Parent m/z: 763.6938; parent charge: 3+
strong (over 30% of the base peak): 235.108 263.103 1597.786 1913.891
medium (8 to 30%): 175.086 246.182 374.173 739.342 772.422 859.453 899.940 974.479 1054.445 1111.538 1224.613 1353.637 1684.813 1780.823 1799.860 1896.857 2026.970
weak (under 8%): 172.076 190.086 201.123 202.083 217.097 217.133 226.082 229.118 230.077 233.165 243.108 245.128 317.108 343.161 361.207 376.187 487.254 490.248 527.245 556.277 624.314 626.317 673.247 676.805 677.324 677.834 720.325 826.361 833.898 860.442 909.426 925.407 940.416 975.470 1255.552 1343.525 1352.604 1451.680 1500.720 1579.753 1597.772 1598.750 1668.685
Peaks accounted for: y2 +VK = 246.18, y3 +D = 361.21, y4 +E = 490.25, y7 +PGK = 772.42, y8 +S = 859.45, y9 +D = 974.48, y10 +H = 1111.54, y10++ = 556.28, y11 +L = 1224.61, y13 +FE = 1500.72, y14 +P = 1597.79, y15 +S = 1684.81, y16++ +N = 899.94, y17 +D = 1913.89, y18 +L = 2026.97, b2 +DF = 263.10, b3 +L = 376.19, y14-H2O = 1579.75, y15-H2O++ = 833.90, y17-NH3 = 1896.86, a2 = 235.11, int. LD-CO = 201.12, int. NS = 202.08, int. PF-CO = 217.13, int. LD = 229.12, int. DN = 230.08, int. PF = 245.13, int. DNS = 317.11, int. LDN = 343.16, int. PFE = 374.17, int. PFEL = 487.25, int. PGKED = 527.25, int. PFELH = 624.31, int. PGKEDV = 626.32, int. PFELHD = 739.34
Best candidate: DFLDNSPFELHDSPGKEDVK - 0.99
Formula: C101H149N25O36
Calculated mass: 2288.0597 Da
Cleavages seen: 14 of 19
Protein match: Mitochondrial acidic protein MAM33 (BJF96_g5772, A0A2J8C1J4)
Organism: Verticillium dahliae
Observed mass: 2288.060 Da
Residues the ladder does not order: D1-F2, F8-E9, P14-K16, V19-K20

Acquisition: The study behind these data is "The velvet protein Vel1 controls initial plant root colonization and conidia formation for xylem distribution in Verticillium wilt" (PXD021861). The biological material was derived from Verticillium dahliae JR2. Sample conditions: strain: JR2; material: mycelium; medium: potato dextrose medium; time: 72 h growth; extract: GFP-Trap affinity pull-down. Digested with trypsin. Instrument used: Q Exactive HF. These are deconvoluted peaks, so an ion of higher charge, the precursor included, can appear at its 1+ m/z.